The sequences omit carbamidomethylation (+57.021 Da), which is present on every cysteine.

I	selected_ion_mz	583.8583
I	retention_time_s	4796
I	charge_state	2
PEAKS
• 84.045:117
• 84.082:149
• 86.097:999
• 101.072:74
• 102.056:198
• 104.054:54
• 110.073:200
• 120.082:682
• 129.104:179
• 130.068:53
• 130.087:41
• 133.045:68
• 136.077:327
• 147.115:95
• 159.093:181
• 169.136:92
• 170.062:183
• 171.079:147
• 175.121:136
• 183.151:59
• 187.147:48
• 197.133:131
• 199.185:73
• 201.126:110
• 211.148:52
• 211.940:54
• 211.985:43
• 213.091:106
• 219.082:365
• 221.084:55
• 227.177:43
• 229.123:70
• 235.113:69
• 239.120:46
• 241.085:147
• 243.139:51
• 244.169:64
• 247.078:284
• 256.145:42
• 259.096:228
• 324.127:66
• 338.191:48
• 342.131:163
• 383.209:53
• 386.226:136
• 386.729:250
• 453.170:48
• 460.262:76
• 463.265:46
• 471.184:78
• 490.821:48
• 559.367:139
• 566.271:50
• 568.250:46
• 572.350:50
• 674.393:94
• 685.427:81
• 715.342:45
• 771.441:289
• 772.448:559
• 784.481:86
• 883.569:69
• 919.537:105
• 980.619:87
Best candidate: WPVVLITNPK
Conf.: 0.99
Modified residues: none
Formula: C57H91N13O13
Calculated monoisotopic mass: 1165.6859 Da
Mass error: +13.8 ppm
Bond coverage: 7 of 9
Identified fragments: 84.082 -> immonium K-NH3 | 86.097 -> immonium L/I | 129.104 -> y1-H2O+ | 130.087 -> y1-NH3+ | 147.115 -> y1+ | 159.093 -> immonium W | 244.169 -> y2+ | 256.145 -> a2+ | 383.209 -> b3+ | 490.821 -> y9++ | 572.350 -> y5+ | 685.427 -> y6+ | 784.481 -> y7+ | 883.569 -> y8+ | 980.619 -> y9+

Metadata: Organism(s): Homo sapiens. Recorded for this sample: strain: HK-2; material: cells. Digestion protease: trypsin. Fragmentation: HCD; instrument: Q Exactive.